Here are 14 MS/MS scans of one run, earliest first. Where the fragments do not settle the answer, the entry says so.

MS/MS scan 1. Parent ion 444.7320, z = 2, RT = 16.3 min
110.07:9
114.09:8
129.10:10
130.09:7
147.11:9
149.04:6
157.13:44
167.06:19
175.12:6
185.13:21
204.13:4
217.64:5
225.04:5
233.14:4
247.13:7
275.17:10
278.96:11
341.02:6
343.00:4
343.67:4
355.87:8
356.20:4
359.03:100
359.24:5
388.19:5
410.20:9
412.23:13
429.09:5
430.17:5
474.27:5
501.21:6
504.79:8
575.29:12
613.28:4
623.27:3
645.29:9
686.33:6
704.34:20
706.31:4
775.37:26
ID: LAEYH[Carbamidomethyl]AK (prob. 0.40)
Explained peaks:
y1 147.11
y3 412.23
y4 575.29
y5 704.34
y6 775.37
y6++ 388.19
b2 185.13
y1-H2O 129.10
y1-NH3 130.09
y5-H2O 686.33
y5-H2O++ 343.67
a2 157.13
Imm-H 110.07

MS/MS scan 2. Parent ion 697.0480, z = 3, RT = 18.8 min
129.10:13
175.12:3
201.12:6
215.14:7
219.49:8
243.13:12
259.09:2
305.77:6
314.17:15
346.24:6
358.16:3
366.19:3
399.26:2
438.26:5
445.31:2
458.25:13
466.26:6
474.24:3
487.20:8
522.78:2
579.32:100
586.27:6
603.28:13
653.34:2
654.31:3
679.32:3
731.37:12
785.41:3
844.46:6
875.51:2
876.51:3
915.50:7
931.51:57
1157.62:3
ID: no confident match

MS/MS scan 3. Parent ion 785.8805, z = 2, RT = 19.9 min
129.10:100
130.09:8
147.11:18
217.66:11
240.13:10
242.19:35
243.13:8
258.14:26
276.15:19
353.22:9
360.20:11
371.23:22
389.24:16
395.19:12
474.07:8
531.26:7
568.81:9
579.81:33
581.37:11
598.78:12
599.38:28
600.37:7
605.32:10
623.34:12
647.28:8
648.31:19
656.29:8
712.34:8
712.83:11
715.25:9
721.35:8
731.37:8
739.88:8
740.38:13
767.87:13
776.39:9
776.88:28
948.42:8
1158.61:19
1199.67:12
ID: LKEC[Carbamidomethyl]C[Carbamidomethyl]EKPLLEK with an aluminium ion in place of three protons (+23.958 Da) (unlocalised) (prob. 0.90)
Protein: Albumin (ALB, P02768)
Explained peaks:
y1 147.11
y2 276.15
y3 389.24
y5 599.38
b2 242.19
b3 395.19
b5 715.25
b10++ 648.31
b11++ 712.83
y1-H2O 129.10
y1-NH3 130.09
y2-H2O 258.14
y3-H2O 371.23
y5-H2O 581.37
y10-H2O++ 656.29
p-H2O++ 776.88
internal-LE 243.13
internal-E[Cation:Al]C[Carbamidomethyl]C[Carbamidomethyl] 474.07

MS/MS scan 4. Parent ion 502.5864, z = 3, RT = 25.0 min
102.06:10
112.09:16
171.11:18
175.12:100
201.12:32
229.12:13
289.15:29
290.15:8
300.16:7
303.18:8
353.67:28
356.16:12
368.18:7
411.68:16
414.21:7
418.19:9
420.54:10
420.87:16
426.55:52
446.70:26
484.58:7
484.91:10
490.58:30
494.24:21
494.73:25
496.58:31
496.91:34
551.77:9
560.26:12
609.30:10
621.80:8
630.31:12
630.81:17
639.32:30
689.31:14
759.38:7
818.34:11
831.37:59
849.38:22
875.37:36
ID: none found

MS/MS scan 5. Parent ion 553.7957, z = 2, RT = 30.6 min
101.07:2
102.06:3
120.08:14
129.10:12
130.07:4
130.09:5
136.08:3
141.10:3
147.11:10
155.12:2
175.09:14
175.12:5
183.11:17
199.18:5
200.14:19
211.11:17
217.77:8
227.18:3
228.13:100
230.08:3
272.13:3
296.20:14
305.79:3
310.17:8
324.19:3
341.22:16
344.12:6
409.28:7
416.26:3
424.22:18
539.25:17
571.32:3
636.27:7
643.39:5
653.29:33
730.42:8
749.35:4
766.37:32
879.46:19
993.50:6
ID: LNILNN[Deamidated]NYK (prob. 0.90) / LNILNNN[Deamidated]YK (prob. 0.05)
Positional isomers that this scan does not fully resolve.
Modifications: deamidation on N6
Precursor mass error: +0.1 ppm
Explained intensity: 74%
Protein: Apolipoprotein L1 (APOL1, O14791)
Explained peaks for the first candidate:
y1 147.11
y2 310.17
y3 424.22
y4 539.25
y5 653.29
y6 766.37
y7 879.46
y8 993.50
b2 228.13
b3 341.22
y1-H2O 129.10
y1-NH3 130.09
y5-NH3 636.27
y6-NH3 749.35
b2-NH3 211.11
b3-NH3 324.19
a2 200.14
internal-IL-CO 199.18
internal-IL 227.18
internal-NN[Deamidated] 230.08
internal-NN[Deamidated]N 344.12
Imm-Y 136.08

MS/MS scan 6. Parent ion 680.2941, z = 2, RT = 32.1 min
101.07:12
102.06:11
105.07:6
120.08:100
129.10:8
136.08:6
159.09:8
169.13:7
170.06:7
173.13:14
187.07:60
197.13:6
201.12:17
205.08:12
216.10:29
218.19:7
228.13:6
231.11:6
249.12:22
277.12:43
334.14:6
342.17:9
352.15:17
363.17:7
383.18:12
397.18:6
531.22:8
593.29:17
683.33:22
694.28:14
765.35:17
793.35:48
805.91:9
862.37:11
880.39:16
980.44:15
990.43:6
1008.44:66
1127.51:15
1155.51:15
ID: DSGRDYVSQFEG (prob. 0.99)
Modifications: none
Precursor mass error: -0.2 ppm
Explained intensity: 78%
Protein: Apolipoprotein A-I (APOA1, P02647)
Termini: one end was not made by the enzyme
Explained peaks:
y2 205.08
y3 352.15
b5 531.22
b6 694.28
b7 793.35
b7++ 397.18
b8 880.39
b9 1008.44
b10 1155.51
y2-H2O 187.07
y3-H2O 334.14
b8-H2O 862.37
b9-H2O 990.43
a7 765.35
a9 980.44
a10 1127.51
internal-SQ 216.10
internal-FE-CO 249.12
internal-FE 277.12
internal-SQF 363.17
Imm-Q 101.07
Imm-E 102.06
Imm-F 120.08
Imm-Y 136.08

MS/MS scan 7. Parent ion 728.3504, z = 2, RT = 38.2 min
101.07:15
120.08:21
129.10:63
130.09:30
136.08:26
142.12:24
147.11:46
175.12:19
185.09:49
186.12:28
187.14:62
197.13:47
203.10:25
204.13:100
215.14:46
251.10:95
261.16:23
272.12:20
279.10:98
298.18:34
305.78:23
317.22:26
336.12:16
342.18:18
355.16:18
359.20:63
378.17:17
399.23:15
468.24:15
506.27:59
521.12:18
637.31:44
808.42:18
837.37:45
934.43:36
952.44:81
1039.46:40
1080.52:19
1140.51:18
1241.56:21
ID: ITTTSPW[Dioxidation]MFPSR (prob. 0.85)
Modifications: dioxidation on W7
Precursor mass error: -0.1 ppm
Explained intensity: 50%
Protein: Phosphatidylcholine-sterol acyltransferase (LCAT, P04180)
Explained peaks:
y1 175.12
y3 359.20
y4 506.27
y5 637.31
y7 952.44
y8 1039.46
y9 1140.51
y10 1241.56
b2 215.14
y3-NH3 342.18
y6-H2O 837.37
y7-H2O 934.43
b2-H2O 197.13
b3-H2O 298.18
b4-H2O 399.23
a2 187.14
internal-SP 185.09
internal-TT 203.10
Imm-F 120.08

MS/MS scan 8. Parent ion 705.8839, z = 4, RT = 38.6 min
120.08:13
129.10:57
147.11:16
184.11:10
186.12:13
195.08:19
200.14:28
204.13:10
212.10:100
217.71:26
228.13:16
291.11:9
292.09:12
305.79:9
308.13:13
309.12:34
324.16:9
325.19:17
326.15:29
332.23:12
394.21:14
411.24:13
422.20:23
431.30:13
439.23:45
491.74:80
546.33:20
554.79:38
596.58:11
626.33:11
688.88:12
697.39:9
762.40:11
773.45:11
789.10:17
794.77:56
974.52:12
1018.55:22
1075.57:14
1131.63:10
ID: NPNLPPETVDSLKNILTSNNIDVK[Carbamidomethyl]K (prob. 0.40)
Explained peaks:
y1 147.11
y2 332.23
y3 431.30
y4 546.33
y6 773.45
y8 974.52
y9 1075.57
y21+++ 794.77
b2 212.10
b3 326.15
b4 439.23
y1-H2O 129.10
b2-NH3 195.08
b3-H2O 308.13
b3-NH3 309.12
b4-NH3 422.20
a2 184.11
a4 411.24
internal-NL-CO 200.14
internal-NL 228.13
internal-PPE 324.16
internal-PNL 325.19

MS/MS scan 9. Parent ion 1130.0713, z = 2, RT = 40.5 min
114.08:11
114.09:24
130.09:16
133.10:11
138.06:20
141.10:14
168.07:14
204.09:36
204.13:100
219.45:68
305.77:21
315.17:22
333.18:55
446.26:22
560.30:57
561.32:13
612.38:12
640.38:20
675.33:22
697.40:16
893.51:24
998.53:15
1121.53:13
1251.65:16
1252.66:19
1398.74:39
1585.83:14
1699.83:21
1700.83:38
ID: LREQLGPVTQEFWDNLEK[Carbamidomethyl] (prob. 0.50) / LREQLGPVTQEFWDNLE[Carbamidomethyl]K (prob. 0.25)
Positional isomers that this scan does not fully resolve.
Explained peaks for the first candidate:
y1 204.13
y2 333.18
y3 446.26
y4 560.30
y5 675.33
b5 640.38
b6 697.40
b8 893.51
b11 1251.65
b12 1398.74
b14 1699.83
y2-H2O 315.17
b11 iso1 1252.66
b14 iso1 1700.83

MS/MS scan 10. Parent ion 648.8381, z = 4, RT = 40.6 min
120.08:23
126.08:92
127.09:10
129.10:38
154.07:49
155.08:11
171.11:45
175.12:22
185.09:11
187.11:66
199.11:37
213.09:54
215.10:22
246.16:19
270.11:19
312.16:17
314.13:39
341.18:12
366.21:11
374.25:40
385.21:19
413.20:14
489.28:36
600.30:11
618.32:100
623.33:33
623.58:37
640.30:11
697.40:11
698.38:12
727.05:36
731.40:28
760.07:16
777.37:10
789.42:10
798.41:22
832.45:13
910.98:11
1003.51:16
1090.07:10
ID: GPSVFPLAPC[Carbamidomethyl]SRSTSGGTAALGC[Carbamidomethyl]LVK via the M+2 peak (prob. 0.45)
Explained peaks:
y20++ 1003.51
b2 155.08
b4 341.18
b7 698.38
y1-H2O 129.10
a2 127.09
Imm-F 120.08

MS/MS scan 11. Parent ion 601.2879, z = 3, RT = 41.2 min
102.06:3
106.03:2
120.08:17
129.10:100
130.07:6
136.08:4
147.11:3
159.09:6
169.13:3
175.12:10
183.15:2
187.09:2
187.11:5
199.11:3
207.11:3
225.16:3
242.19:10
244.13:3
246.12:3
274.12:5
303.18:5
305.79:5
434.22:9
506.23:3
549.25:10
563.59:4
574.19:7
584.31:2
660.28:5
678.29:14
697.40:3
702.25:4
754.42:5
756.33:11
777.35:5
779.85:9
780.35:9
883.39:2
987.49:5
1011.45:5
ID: LKSWFEPLVEDMQR with an aluminium ion in place of three protons (+23.958 Da); the site is not settled (prob. 0.90)
Protein: Apolipoprotein E (APOE, P02649)
Explained peaks:
y1 175.12
y2 303.18
y3 434.22
y4 549.25
y5 702.25
y8 1011.45
y8++ 506.23
y13+++ 563.59
b2 242.19
b2-NH3 225.16
Imm-E 102.06
Imm-F 120.08
Imm-W 159.09

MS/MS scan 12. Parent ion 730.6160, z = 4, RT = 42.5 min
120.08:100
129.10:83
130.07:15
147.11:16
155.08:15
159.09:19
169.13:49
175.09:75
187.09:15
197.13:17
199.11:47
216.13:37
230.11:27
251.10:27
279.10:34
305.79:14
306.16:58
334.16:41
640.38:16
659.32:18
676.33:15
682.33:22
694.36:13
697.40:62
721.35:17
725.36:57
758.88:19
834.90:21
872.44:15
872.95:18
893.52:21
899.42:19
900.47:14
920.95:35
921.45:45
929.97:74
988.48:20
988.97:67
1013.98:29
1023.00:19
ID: LREQLGPVTQEFW[Dioxidation]DNLEKETEGLR (prob. 0.30)
Explained peaks:
y13++ 834.90
y14++ 899.42
y16++ 1013.98
b5 640.38
b6 697.40
b8 893.52
Imm-F 120.08
Imm-W 159.09

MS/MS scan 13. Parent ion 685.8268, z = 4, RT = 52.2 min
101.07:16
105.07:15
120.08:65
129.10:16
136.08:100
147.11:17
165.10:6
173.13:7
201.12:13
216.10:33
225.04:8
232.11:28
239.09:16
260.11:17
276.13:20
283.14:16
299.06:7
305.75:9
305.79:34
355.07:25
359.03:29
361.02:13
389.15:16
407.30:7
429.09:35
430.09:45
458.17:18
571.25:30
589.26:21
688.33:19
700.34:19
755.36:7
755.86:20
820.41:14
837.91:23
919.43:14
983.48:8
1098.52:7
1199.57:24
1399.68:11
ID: C[Carbamidomethyl]VESLVSQYFQTVTDYGKDLMEK (prob. 0.99)
Modifications: carbamidomethylation on C1
Precursor mass error: +0.3 ppm
Explained intensity: 69%
Protein: Apolipoprotein A-II (APOA2, P02652)
Termini: one end was not made by the enzyme
Explained peaks:
y1 147.11
y7 820.41
y8 983.48
y9 1098.52
y10 1199.57
y12 1399.68
y12++ 700.34
y14++ 837.91
y15++ 919.43
b2 260.11
b3 389.15
b5 589.26
b6 688.33
y1-H2O 129.10
y13-H2O++ 755.36
y13-NH3++ 755.86
b4-H2O 458.17
b5-H2O 571.25
a2 232.11
internal-SL-CO 173.13
internal-SL 201.12
internal-SQ 216.10
internal-FQ 276.13
Imm-Q 101.07
Imm-F 120.08
Imm-Y 136.08

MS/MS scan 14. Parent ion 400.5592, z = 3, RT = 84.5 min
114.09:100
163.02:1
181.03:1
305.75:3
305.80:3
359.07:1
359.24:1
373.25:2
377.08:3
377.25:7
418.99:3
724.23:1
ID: no reliable match

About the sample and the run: The analysed material came from Homo sapiens. Conditions of this sample: material: HDL from plasma; clinical group: healthy control (potential kidney donor). The digestion used trypsin. Spectra were acquired on Q Exactive.